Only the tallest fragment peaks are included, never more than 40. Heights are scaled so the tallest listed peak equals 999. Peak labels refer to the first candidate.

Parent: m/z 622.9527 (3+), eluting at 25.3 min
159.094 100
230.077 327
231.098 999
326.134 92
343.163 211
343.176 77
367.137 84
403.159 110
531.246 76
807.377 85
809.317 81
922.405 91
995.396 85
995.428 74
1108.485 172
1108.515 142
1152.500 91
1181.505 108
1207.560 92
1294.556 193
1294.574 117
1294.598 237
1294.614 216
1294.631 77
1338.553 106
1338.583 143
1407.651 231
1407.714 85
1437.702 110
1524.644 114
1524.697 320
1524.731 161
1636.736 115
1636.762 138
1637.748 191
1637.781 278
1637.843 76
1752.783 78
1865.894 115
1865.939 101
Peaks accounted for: 231.098: y(2), 1152.500: y(10), 1338.583: y(11), 1524.697: y(13), 1637.781: y(14), 1752.783: y(15), 230.077: b(2), 343.163: b(3), 1636.762: b(14), 326.134: b(3)-NH3, 159.094: immonium W
Peptide matches: {"NDLSVWDYAHQHGIPD": "90%"}
Formula: C83H115N23O27 | Monoisotopic mass: 1865.8333 Da | Precursor mass error: +1.6 ppm | Order not fixed by the main ion series: S4-V5, D7-I14, P15-D16

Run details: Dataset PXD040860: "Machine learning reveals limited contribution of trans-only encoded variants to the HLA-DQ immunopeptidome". The sample derives from Homo sapiens. Sample details: run type: fraction series; strain: IHW09072; material: HLA-homozygous B lymphoblastoid cells; medium: RPMI with 15% fetal bovine serum and sodium pyruvate; extract: HLA-DQ-bound peptides (SPVL3 antibody affinity eluate); fraction: RP-HPLC fraction 23. The workflow contained no protease digestion step. Mass spectrometer: TripleTOF 5600.